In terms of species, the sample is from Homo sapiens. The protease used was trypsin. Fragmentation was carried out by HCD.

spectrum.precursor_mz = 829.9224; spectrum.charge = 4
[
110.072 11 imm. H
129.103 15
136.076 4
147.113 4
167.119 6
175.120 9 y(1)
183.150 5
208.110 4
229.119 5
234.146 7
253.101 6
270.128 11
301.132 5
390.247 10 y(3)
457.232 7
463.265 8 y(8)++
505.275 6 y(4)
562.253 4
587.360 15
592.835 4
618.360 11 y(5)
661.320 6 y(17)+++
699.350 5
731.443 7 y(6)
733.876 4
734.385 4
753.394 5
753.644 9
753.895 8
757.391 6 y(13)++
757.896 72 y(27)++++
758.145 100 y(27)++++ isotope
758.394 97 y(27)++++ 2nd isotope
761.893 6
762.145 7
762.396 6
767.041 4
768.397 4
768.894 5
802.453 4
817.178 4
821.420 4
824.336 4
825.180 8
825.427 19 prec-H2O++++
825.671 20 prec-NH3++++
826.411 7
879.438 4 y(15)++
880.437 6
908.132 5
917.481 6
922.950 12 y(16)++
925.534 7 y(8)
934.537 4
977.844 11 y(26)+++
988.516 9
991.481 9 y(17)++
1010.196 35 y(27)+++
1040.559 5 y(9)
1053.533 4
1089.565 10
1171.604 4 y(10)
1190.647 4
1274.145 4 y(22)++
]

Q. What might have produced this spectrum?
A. C(cam)KPPLSSPILELHSEDTLQMDGHILDSKR, probability 0.99